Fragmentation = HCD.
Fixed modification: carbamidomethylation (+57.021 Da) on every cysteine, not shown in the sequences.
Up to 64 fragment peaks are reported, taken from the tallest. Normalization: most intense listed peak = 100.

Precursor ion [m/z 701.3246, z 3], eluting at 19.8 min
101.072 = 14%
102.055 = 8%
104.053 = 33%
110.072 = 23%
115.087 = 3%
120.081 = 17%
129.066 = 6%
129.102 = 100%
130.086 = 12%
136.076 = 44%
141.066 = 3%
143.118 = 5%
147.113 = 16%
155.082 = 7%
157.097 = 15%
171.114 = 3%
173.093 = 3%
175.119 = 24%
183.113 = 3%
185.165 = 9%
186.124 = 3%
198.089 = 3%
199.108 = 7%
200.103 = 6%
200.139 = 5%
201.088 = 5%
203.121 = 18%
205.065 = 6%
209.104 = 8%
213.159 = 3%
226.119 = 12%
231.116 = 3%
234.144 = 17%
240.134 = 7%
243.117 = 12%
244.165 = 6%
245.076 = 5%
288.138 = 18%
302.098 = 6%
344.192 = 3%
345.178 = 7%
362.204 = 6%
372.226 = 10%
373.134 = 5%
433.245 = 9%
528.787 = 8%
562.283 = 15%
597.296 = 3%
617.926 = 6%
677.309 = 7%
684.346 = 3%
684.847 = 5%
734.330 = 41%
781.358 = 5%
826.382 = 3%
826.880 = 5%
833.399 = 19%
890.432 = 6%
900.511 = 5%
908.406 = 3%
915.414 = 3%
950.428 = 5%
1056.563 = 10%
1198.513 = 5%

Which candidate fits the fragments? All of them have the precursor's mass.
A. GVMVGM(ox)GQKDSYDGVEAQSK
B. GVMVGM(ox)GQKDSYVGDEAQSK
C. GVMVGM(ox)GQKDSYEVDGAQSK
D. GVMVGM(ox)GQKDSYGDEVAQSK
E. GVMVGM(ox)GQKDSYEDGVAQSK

The answer is B, GVMVGM(ox)GQKDSYVGDEAQSK.

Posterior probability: 0.98
Peak identities: 101.07 (Q immonium); 102.06 (E immonium); 104.05 (M immonium); 129.10 (a2); 130.09 (y1-NH3); 136.08 (Y immonium); 147.11 (y1); 157.10 (b2); 173.09 (y3-NH3(2+)); 200.10 (AQ internal); 201.09 (EA internal); 203.12 (VM-CO internal); 205.07 (GM(ox) internal); 231.12 (VM internal); 234.14 (y2); 245.08 (DE internal); 288.14 (b3); 302.10 (GDE internal); 344.19 (y3-H2O); 345.18 (y3-NH3); 362.20 (y3); 373.13 (GDEA internal); 433.25 (y4); 562.28 (y5); 677.31 (y6); 734.33 (y7); 833.40 (y8); 1198.51 (y11)